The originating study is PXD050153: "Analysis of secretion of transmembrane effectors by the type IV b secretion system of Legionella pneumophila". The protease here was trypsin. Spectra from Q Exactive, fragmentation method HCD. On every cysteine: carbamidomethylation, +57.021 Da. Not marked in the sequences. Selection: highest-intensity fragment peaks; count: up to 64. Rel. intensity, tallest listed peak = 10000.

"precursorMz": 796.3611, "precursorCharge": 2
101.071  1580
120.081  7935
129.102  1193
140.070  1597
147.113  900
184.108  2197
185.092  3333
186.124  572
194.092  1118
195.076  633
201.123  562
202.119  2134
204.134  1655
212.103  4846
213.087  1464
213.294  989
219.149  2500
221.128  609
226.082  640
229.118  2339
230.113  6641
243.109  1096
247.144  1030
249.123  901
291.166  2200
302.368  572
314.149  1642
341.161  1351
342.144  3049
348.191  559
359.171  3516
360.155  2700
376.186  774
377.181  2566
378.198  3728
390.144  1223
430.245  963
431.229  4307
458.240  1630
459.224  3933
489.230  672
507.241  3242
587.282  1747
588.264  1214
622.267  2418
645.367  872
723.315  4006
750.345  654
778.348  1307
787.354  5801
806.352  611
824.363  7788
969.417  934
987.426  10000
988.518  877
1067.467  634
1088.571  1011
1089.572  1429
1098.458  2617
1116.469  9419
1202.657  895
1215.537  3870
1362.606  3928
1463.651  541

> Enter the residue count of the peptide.
Peptide length = 14 residues.

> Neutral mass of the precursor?
The value is 1590.708 Da, the product of (m/z − 1.00728) and 2.

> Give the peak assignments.
987.426 y9; 1116.469 y10; 120.081 imm. F; 824.363 y8; 230.113 b2; 787.354 p-H2O 2+; 212.103 b2-H2O; 723.315 y7; 459.224 b4-NH3; 1362.606 y12; 1215.537 y11; 378.198 y4; 359.171 b3-H2O; 507.241 y5; 360.155 b3-NH3; 1098.458 y10-H2O; 377.181 b3; 219.149 int(FV-CO); 622.267 y6; 229.118 int(VE); 291.166 y3; 202.119 a2; 587.282 b5-H2O; 204.134 y2; 458.240 b4-H2O; 101.071 a1; 213.087 b2-NH3; 588.264 b5-NH3; 129.102 y1-H2O; 247.144 int(FV); 969.417 y9-H2O; 249.123 int(TF); 147.113 y1; 376.186 int(FVE); 489.230 y5-H2O; 750.345 b6-H2O; 1067.467 b9-H2O; 806.352 y8-H2O; 221.128 int(TF-CO); 186.124 y2-H2O; 201.123 int(VE-CO); 348.191 int(TFV); 1463.651 y13

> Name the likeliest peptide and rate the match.
QTFVEYTTDESSGK (0.99)

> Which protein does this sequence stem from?
Signal peptidase I (lepB-1, Q5ZUD3), residues 159 to 172.

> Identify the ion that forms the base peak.
The ion at m/z 987.426 is y9, corresponding to the last 9 residues (YTTDESSGK), charge 1+.

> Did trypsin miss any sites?
No.